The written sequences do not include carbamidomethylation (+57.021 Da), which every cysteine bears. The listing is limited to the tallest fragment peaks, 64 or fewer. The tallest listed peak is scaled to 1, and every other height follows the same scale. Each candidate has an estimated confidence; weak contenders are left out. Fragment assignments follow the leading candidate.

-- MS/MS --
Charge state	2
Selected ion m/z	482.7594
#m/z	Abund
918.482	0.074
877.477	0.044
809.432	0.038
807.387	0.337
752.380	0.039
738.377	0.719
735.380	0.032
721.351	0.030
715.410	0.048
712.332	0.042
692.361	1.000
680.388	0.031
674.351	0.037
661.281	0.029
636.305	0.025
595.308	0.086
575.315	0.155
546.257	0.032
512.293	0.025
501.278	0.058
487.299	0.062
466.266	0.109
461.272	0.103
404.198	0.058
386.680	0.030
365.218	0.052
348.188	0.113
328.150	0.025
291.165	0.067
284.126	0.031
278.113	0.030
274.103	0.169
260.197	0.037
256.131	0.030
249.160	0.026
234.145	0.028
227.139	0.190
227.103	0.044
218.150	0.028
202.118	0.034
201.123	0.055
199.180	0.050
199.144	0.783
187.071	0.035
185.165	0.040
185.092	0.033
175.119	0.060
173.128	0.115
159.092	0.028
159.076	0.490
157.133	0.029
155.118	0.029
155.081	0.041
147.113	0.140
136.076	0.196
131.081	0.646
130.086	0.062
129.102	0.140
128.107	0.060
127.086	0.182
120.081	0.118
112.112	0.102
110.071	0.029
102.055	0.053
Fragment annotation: 147.113 y1 | 234.145 y2 | 291.165 y3 | 348.188 y4 | 461.272 y5 | 575.315 y6 | 738.377 y7 | 227.139 b2 | 674.351 b6 | 129.102 y1-H2O | 130.086 y1-NH3 | 721.351 y7-NH3 | 199.144 a2 | 136.076 imm Y
Peptide call: [Delta:H(2)C(2)]-SLYNLGGSK [45%]; else another sequence or form [55%]
Observed mass: 963.504 Da

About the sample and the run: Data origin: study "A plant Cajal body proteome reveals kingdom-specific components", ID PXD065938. Sampled organism(s): Nicotiana benthamiana. Sample conditions: material: leaf nuclear fractions and isolated Cajal bodies; extract: fluorescence-activated sorted nuclei and particles, crosslink reversed; method: label-free, Orbitrap Exploris 480, top20 HCD; pooled peak list. The proteins had been digested by trypsin. The software merged each recognised isotope cluster into one peak at charge 1.